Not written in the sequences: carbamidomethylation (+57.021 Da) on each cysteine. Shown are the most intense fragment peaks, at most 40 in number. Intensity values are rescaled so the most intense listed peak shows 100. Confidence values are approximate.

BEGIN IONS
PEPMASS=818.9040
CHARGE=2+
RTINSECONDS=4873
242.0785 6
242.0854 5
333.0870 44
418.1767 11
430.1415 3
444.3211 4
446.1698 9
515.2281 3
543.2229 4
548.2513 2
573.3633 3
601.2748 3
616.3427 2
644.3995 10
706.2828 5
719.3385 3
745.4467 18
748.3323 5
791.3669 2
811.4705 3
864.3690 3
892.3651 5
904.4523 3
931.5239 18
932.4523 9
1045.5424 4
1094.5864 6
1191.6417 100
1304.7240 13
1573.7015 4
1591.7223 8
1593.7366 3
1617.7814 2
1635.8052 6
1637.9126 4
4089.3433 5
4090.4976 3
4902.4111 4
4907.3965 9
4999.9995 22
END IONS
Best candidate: GCDLPYWTAEALLK - very high, 99%
Molecular formula: C75H113N17O22S; Monoisotopic mass: 1635.7967 Da; Precursor mass error: -2.0 ppm; Precursor neutral mass: 1635.793 Da; Order not shown by the fragments: G1-D3, A11-K14
Annotated peaks:
* 333.09 = b3
* 418.18 = a4
* 444.32 = y4
* 446.17 = b4
* 515.23 = a5
* 543.22 = b5
* 548.25 = internal PYWT
* 573.36 = y5
* 644.40 = y6
* 706.28 = b6
* 745.45 = y7
* 748.33 = internal PYWTAE
* 864.37 = a7
* 892.37 = b7
* 931.52 = y8
* 1094.59 = y9
* 1191.64 = y10
* 1304.72 = y11

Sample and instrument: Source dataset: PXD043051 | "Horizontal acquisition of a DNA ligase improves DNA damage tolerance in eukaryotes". Sample from Adineta vaga. The proteins underwent trypsin digestion. The experiment used timsTOF Pro as its mass spectrometer.